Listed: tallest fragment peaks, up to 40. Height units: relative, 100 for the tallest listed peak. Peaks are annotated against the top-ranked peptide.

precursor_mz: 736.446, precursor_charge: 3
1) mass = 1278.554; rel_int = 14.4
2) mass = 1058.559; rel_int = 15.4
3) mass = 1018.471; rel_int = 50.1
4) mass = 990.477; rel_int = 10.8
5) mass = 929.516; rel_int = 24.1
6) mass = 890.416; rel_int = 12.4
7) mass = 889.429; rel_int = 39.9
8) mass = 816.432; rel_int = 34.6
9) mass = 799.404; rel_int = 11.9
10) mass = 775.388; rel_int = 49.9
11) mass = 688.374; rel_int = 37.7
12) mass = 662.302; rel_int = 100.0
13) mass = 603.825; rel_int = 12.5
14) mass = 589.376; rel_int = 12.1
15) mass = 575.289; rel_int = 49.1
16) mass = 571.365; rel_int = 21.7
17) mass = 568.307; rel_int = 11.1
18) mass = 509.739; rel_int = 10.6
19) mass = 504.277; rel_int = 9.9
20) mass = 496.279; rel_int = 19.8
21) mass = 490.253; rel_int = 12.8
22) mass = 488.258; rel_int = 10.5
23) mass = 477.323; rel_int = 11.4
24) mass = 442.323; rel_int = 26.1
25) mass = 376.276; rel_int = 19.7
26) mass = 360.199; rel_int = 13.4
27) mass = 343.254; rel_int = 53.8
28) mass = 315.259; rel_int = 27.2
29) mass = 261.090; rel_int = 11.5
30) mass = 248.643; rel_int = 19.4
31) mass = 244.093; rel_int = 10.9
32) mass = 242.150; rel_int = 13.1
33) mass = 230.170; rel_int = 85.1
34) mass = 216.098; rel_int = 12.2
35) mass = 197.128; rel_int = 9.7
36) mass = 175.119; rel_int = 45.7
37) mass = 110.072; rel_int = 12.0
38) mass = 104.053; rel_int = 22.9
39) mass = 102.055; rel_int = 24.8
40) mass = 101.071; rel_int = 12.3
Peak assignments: 102.055 = imm E | 175.119 = y1 | 230.170 = intact tag
Candidate sequences:
1. (tmt)-TEGLK(tmt)GIYTGLSAGLLR, probability 0.60
2. (tmt)-IK(tmt)K(tmt)IFQEEESIR, probability 0.05
More than one sequence is compatible with the scan.
Probable second peptide in the scan: (tmt)-MEGDLNEMEIQLSQANR, charge 3, m/z 736.36; its peaks: 360.199 = y3 | 488.258 = y4 | 490.253 = b2 | 575.289 = y5 | 662.302 = b4 | 688.374 = y6 | 775.388 = b5 | 816.432 = y7 | 889.429 = b6 | 929.516 = y8 | 1018.471 = b7 | 1058.559 = y9 | 1278.554 = b9

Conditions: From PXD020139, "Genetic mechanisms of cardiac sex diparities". The origin of the sample is Mus musculus. enzyme=trypsin. How were the spectra acquired? On Q Exactive HF, using HCD.